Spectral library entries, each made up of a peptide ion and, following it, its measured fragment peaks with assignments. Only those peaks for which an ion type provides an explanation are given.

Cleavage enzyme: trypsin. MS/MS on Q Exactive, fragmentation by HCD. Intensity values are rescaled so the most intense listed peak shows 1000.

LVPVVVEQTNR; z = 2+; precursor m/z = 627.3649
175.1188 (int. 195) (y1)
185.1645 (int. 389) (a2)
213.1583 (int. 126) (b2)
272.1371 (int. 64) (y2-NH3)
296.1965 (int. 514) (internal VPV)
390.2050 (int. 83) (y3)
395.2660 (int. 74) (internal VPVV)
518.2669 (int. 203) (y4)
521.2863 (int. 97) (y9++)
647.3099 (int. 347) (y5)
746.3785 (int. 533) (y6)
845.4469 (int. 1000) (y7)
944.5148 (int. 228) (y8)
1041.5665 (int. 548) (y9)
Confidence: 99%

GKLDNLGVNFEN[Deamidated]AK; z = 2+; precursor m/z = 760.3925
120.0810 (int. 202) (imm(F))
129.1025 (int. 1000) (y1-H2O)
130.0866 (int. 125) (y1-NH3)
147.1127 (int. 299) (y1)
186.1242 (int. 265) (b2)
201.1239 (int. 159) (y2-NH3)
218.1504 (int. 558) (y2)
281.1978 (int. 156) (b3-H2O)
299.2078 (int. 154) (b3)
333.1771 (int. 254) (y3)
414.2367 (int. 153) (b4)
609.2831 (int. 101) (y5)
879.4172 (int. 247) (y8)
Confidence: 99%

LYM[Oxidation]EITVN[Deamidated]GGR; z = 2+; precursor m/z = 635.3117
136.0758 (int. 1000) (imm(Y))
158.0925 (int. 103) (y1-NH3)
175.1189 (int. 463) (y1)
249.1597 (int. 345) (a2)
277.1564 (int. 104) (b2)
289.1614 (int. 673) (y3)
404.1886 (int. 389) (y4)
440.1488 (int. 108) (internal YM[Oxidation]E)
503.2599 (int. 112) (y5)
604.3051 (int. 523) (y6)
717.3888 (int. 268) (y7)
846.4346 (int. 304) (y8)
929.4743 (int. 173) (y9-CH4SO)
993.4720 (int. 114) (y9)
Confidence: 99%

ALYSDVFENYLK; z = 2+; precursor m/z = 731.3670
120.0812 (int. 81) (imm(F))
129.1026 (int. 69) (y1-H2O)
130.0865 (int. 48) (y1-NH3)
136.0760 (int. 1000) (imm(Y))
147.1127 (int. 89) (y1)
157.1339 (int. 390) (a2)
185.1292 (int. 163) (b2)
223.1079 (int. 76) (internal YS-CO)
233.0926 (int. 43) (internal YS-H2O)
244.0931 (int. 19) (internal EN)
247.1432 (int. 16) (internal VF)
250.1190 (int. 25) (internal NY-CO)
251.1033 (int. 64) (internal YS)
260.1969 (int. 59) (y2)
277.1193 (int. 38) (internal FE)
278.1148 (int. 39) (internal NY)
284.1252 (int. 21) (internal SDV-H2O)
302.1353 (int. 38) (internal SDV)
348.1205 (int. 61) (internal YSD-H2O)
348.1924 (int. 21) (b3)
366.1303 (int. 74) (internal YSD)
391.1611 (int. 48) (internal FEN)
407.1551 (int. 25) (internal ENY)
423.2609 (int. 46) (y3)
449.2046 (int. 21) (internal SDVF)
537.3039 (int. 92) (y4)
550.2528 (int. 18) (b5)
554.2273 (int. 36) (internal FENY)
666.3469 (int. 70) (y5)
813.4150 (int. 164) (y6)
912.4907 (int. 69) (y7)
1027.5118 (int. 83) (y8)
1114.5448 (int. 157) (y9)
1277.6014 (int. 87) (y10)
Confidence: 99%